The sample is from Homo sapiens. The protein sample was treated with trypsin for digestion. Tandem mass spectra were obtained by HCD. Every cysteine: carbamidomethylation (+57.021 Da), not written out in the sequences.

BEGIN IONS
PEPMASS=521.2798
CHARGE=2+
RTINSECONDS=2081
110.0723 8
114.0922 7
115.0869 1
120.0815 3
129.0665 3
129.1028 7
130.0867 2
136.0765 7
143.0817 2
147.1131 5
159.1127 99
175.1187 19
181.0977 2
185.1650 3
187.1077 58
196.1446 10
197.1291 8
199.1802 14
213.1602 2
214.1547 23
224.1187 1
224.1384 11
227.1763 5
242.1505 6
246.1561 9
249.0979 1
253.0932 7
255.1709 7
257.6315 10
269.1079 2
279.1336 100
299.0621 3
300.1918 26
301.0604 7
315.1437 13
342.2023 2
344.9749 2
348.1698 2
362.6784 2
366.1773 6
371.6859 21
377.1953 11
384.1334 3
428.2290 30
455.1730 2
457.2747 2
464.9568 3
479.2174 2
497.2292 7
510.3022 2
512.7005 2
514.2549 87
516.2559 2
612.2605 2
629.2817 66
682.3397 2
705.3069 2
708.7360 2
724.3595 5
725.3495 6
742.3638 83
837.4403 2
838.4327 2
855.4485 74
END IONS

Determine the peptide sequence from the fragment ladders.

The precursor sits at m/z 521.2798 with charge 2+, so the neutral mass is 1040.545 Da.

y ladder (C-terminus first), start = water + proton (19.018):
y1 175.1187: +156.1009 = R
y2 246.1561: +71.0374 = A
y3 377.1953: +131.0392 = M
y4 514.2549: +137.0596 = H
y5 629.2817: +115.0268 = a gap consistent with D
y6 742.3638: +113.0821 = L/I
y7 855.4485: +113.0847 = L/I
The gap from the last y ion to the whole peptide (MH+) is 186.10, which corresponds to a gap consistent with S + V

b ladder, starting at 1.007 for a proton, read from the N-terminus:
b2 187.1077: +186.1004 = a gap consistent with S + V
b3 300.1918: +113.0841 = L/I

So far the sequence reads <gap 186.1004>LL<gap 115.0268>HMAR, with masses in place of the unread parts. L stands for leucine or isoleucine, which have the same mass.

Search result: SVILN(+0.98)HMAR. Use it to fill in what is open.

- SV: calculated 186.100, observed 186.1004
- N(+0.98): calculated 115.027, observed 115.0268
Calculated mass 1040.544 Da; observed 1040.545 Da.

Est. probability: 99%
Peaks accounted for:
175.1187	y1
246.1561	y2
377.1953	y3
514.2549	y4
257.6315	y4 2+
629.2817	y5
315.1437	y5 2+
742.3638	y6
371.6859	y6 2+
855.4485	y7
428.2290	y7 2+
187.1077	b2
300.1918	b3
497.2292	y4-NH3
612.2605	y5-NH3
159.1127	a2
185.1650	int. VI-CO
199.1802	int. IL-CO
213.1602	int. VI
227.1763	int. IL
253.0932	int. N(+0.98)H
269.1079	int. HM
342.2023	int. ILN(+0.98)
366.1773	int. LN(+0.98)H
384.1334	int. N(+0.98)HM
455.1730	int. N(+0.98)HMA
110.0723	imm H